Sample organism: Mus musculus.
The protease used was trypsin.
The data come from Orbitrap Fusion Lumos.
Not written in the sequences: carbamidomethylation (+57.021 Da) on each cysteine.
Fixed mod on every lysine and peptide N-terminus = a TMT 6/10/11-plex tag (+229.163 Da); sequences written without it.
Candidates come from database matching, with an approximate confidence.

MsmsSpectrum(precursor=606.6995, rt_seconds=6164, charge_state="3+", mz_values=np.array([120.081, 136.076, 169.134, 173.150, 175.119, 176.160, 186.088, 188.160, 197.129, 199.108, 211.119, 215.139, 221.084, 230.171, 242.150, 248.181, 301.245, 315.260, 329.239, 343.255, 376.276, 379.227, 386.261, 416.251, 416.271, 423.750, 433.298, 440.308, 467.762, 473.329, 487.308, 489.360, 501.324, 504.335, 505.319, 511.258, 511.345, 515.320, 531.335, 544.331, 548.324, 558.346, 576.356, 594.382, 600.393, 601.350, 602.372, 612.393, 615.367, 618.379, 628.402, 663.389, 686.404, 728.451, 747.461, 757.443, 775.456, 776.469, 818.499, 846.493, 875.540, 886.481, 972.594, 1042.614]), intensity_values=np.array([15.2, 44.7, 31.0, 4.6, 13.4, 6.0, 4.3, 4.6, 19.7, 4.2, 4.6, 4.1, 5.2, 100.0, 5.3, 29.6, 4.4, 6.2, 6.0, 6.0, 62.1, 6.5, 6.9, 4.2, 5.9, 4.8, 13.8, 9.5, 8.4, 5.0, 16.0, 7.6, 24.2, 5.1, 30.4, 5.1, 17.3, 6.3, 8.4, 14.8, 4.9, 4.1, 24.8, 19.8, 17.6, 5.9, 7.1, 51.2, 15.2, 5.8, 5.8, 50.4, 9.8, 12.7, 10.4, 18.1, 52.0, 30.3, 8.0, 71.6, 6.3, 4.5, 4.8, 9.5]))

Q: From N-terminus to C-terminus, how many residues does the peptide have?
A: 13 residues in total.

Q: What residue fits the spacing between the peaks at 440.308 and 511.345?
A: The gap equals 71.037 and corresponds to alanine (A), which has a residue mass of 71.037.

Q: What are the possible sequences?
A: PLATYAPVISAEK [99%]

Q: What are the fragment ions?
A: 230.17 intact tag, 846.49 b6, 376.28 y1, 775.46 b5, 612.39 b4, 663.39 y4, 136.08 imm(Y), 169.13 int. PV-CO, 505.32 y2, 776.47 y5, 576.36 y3, 594.38 b4-H2O, 197.13 int. PV, 757.44 b5-H2O, 511.35 b3, 487.31 y2-H2O, 747.46 a5, 1042.61 b8, 440.31 b2, 818.50 a6, 875.54 y6, 972.59 y7, 558.35 y3-H2O